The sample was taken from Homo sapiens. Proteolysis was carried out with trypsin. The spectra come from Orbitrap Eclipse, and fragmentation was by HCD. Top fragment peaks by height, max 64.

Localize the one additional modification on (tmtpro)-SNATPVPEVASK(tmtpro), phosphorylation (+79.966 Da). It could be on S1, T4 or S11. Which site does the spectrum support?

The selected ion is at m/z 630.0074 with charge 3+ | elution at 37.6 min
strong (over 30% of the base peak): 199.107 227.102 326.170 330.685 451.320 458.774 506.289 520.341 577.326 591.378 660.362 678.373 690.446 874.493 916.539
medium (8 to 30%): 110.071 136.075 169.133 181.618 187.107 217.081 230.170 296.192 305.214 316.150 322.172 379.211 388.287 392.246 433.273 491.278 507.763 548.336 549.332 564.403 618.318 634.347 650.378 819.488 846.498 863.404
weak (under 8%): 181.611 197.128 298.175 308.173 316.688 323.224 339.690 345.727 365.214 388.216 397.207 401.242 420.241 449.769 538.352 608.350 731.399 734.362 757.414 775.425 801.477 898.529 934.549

The answer is S11, corresponding to (tmtpro)-SNATPVPEVAS(ph)K(tmtpro). For y6²⁺ at 507.763, b4 at 678.373 and b6 at 874.493, S11 gives a match and placement on T4 gives none. For b3 at 577.326, b4 at 678.373 and b6 at 874.493, S11 gives a match and placement on S1 gives none.

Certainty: 99%
Identified fragments:
m/z 678.373: b4
m/z 591.378: y3-H3PO4
m/z 227.102: int(PE)
m/z 660.362: b4-H2O
m/z 577.326: b3
m/z 916.539: y6-H3PO4
m/z 874.493: b6
m/z 690.446: y4-H3PO4
m/z 451.320: y1
m/z 520.341: y2-H3PO4
m/z 199.107: int(TP)
m/z 458.774: y6-H3PO4²⁺
m/z 506.289: b2
m/z 326.170: int(VPE)
m/z 846.498: a6
m/z 305.214: whole tag
m/z 169.133: int(PV-CO)
m/z 549.332: a3
m/z 650.378: a4
m/z 507.763: y6²⁺
m/z 296.192: y3-H3PO4²⁺
m/z 392.246: b1
m/z 819.488: y5-H3PO4
m/z 618.318: y2
m/z 757.414: b5-H2O
m/z 197.128: int(PV)
m/z 775.425: b5
m/z 397.207: int(PEVA)
m/z 345.727: y4-H3PO4²⁺
m/z 298.175: int(TPV)